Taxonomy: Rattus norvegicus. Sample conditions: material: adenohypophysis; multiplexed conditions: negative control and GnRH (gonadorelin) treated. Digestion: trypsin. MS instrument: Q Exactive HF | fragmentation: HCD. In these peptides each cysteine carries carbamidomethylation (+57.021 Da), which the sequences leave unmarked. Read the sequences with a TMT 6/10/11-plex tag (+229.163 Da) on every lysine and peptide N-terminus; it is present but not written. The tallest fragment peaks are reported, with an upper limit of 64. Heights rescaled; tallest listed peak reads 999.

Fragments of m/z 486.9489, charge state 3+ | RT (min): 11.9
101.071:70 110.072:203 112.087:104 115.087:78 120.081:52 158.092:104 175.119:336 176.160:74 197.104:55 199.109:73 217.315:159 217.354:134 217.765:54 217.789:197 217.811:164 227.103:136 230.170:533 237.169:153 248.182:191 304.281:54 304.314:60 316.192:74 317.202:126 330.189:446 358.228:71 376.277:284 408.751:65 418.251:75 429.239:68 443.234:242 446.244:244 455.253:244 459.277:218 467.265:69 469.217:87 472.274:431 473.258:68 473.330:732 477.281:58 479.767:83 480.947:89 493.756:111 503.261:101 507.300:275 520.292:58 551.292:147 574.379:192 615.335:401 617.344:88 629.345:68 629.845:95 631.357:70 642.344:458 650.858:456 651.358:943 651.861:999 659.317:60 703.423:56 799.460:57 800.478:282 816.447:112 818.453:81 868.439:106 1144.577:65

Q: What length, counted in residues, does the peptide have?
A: Residue count: 9.

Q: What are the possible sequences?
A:
  SEGRPETPK (prob. 0.99)

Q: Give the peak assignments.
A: 112.087: imm(R-NH3); 230.170: cleaved tag; 237.169: y2++; 317.202: b1; 330.189: b4++; 376.277: y1; 418.251: a2; 443.234: b6++; 446.244: b2; 473.330: y2; 480.947: precursor-H2O+++; 493.756: b7++; 503.261: b3; 507.300: y7++; 574.379: y3; 642.344: b4-NH3; 703.423: y4; 800.478: y5; 868.439: b6-NH3